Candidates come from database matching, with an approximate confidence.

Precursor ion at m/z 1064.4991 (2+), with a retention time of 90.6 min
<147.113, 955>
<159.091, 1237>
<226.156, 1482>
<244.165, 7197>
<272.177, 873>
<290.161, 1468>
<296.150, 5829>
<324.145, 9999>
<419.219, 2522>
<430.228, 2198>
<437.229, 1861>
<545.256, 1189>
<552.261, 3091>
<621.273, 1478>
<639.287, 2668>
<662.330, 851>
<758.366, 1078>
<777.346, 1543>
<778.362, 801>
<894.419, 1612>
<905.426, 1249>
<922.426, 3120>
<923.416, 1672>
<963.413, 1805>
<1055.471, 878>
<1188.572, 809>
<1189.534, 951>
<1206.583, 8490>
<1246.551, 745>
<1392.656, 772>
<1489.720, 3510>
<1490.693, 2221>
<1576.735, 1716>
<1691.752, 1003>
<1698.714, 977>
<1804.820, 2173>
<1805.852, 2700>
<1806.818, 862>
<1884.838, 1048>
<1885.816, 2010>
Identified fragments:
y1 147.113
y2 244.165
y4 430.228
y5 545.256
y7 758.366
y8 905.426
y11 1206.583
y12 1392.656
y13 1489.720
y14 1576.735
y15 1691.752
y16 1804.820
b2 324.145
b3 437.229
b4 552.261
b5 639.287
b7 922.426
b16 1884.838
y2-H2O 226.156
y11-H2O 1188.572
y11-NH3 1189.534
y16-NH3++ 894.419
b3-H2O 419.219
b5-H2O 621.273
a2 296.150
internal-PGFFNV 662.330
immonium W 159.091
Ranked matches:
- HWLDSPWPGFFNVDGEPK, probability 0.99
Modifications: none | Chemical formula: C102H134N24O27 | Theoretical neutral mass: 2126.9850 Da | Mass error: -0.6 ppm | Matched intensity: 79% | Cleavages seen: 12 of 17 | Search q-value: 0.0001 | Source protein: 2-oxoglutarate dehydrogenase-like, mitochondrial (Ogdhl, E9Q7L0) | Neutral mass: 2126.984 Da | Order not fixed by the main ion series: H1-W2, P8-F10, N12-V13, G15-E16

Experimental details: Organism of origin: Mus musculus. Sample conditions: strain: NRAS-mutated mouse melanoma cells; material: cultured melanoma cells; medium: HAM F-12 with 10% fetal bovine serum; extract: anti-ARAF immunoprecipitation, on-bead tryptic digest. Proteins were subjected to digestion with trypsin. Mass spectrometer Q Exactive HF-X, fragmentation HCD.